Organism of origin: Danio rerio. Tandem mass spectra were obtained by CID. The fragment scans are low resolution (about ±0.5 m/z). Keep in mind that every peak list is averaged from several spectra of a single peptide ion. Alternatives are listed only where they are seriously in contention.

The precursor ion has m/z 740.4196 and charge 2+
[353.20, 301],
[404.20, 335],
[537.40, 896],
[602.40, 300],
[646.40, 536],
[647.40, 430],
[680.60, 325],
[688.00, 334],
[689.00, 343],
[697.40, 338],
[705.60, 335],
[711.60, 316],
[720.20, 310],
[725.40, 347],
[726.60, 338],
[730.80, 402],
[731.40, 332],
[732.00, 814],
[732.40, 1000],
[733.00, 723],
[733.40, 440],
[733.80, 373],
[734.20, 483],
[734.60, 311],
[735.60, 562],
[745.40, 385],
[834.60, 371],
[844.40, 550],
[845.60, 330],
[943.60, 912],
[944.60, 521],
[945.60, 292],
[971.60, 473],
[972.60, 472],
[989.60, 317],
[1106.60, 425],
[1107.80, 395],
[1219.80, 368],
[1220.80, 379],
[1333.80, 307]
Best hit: Q[Gln->pyro-Glu]IGVQHVVVYINK, 0.99
Elemental formula: C69H110N18O18 | Order not shown by the fragments: Q1-Q5
What each peak is:
  537.40 y4
  646.40 b6
  731.40 precursor-18^2+
  735.60 y6
  745.40 b7
  834.60 y7
  943.60 b9
  944.60 b9 isotope
  971.60 y8
  1106.60 b10
  1219.80 b11
  1333.80 b12